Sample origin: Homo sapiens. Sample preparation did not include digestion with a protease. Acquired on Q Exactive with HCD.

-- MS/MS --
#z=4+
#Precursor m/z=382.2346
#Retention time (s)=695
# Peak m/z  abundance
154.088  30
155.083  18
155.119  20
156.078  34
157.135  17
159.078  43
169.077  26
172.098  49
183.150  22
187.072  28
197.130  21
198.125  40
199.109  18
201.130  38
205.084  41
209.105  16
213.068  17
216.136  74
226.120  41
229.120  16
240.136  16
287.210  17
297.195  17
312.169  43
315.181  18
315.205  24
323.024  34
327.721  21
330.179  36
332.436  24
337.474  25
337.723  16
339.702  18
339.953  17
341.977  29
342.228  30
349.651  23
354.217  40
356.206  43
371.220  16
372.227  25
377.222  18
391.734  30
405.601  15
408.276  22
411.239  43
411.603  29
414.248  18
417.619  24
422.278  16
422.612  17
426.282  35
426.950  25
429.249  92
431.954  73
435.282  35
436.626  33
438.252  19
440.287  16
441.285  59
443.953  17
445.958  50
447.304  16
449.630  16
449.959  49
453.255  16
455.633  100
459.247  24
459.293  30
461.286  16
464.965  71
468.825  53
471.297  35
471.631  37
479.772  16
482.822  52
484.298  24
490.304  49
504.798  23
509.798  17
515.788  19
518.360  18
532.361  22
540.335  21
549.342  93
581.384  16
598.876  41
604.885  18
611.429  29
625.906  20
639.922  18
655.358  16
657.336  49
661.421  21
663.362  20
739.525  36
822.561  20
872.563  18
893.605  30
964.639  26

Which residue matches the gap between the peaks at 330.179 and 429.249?
They sit 99.070 apart, and that matches valine (V) (residue mass 99.068).

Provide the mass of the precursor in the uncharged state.
Neutral mass: 1524.909 Da; formula: (m/z − 1.00728) × 4.

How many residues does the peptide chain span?
15 residues in total.

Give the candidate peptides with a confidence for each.
#1 GGSKVPQKKVKLAAD - near certain

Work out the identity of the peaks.
187.072: y(2)-H2O, 205.084: y(2), 297.195: SKV-H2O internal, 312.169: b(4)-H2O, 315.205: SKV internal, 330.179: b(4), 354.217: PQK internal, 372.227: GSKV internal, 391.734: b(8)++, 411.239: b(5)-H2O, 429.249: b(5), 441.285: b(13)+++, 464.965: b(14)+++, 471.297: y(13)+++, 471.631: y(13)+++ M+1, 490.304: y(14)+++, 540.335: y(10)-H2O++, 549.342: y(10)++, 581.384: PQKKV internal, 598.876: y(11)++, 625.906: b(12)++, 661.421: b(13)++, 872.563: y(8)

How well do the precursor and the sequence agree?
The m/z should be 382.2320 in theory, so the error is +6.9 ppm.

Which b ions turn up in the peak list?
b4, b5, b8, b12, b13 and b14.

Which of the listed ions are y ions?
y2, y8, y10, y11, y13 and y14.